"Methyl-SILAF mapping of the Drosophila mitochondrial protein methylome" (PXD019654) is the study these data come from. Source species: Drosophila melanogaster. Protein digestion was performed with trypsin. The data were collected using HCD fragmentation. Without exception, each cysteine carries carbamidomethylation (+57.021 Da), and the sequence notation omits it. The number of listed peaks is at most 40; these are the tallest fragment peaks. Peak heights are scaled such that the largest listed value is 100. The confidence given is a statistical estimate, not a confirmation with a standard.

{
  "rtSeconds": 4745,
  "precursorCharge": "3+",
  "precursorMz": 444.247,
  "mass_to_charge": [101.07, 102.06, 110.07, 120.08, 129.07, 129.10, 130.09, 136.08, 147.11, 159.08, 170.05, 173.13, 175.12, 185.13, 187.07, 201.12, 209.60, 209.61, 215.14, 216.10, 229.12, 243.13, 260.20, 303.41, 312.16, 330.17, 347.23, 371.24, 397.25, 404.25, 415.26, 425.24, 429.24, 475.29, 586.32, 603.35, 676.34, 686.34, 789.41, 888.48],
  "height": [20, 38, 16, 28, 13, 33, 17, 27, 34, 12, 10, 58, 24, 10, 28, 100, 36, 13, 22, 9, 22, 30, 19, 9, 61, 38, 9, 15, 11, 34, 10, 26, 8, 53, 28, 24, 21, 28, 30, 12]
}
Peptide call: IESIVGEQAGSIK - 99%
Chemical formula: C57H99N15O21
Calculated mass: 1329.7140 Da
Protein match: GEO01508p1 (Dmel\CG8993, Q9W022)
Position in protein: 73-85
Species: Drosophila melanogaster
Order taken from the database: I1-E2, G6-E7
Peak assignments: 101.07: Imm-Q; 102.06: Imm-E; 129.07: internal AG; 129.10: y1-H2O+; 130.09: y1-NH3+; 147.11: y1+; 159.08: internal GE-CO; 173.13: internal SI-CO; 187.07: internal GE; 201.12: internal SI; 215.14: a2+; 216.10: internal AGS; 243.13: b2+; 260.20: y2+; 312.16: b3-H2O+; 330.17: b3+; 347.23: y3+; 404.25: y4+; 425.24: b4-H2O+; 429.24: internal ESIV; 475.29: y5+; 586.32: y6-NH3+; 603.35: y6+; 789.41: y8+; 888.48: y9+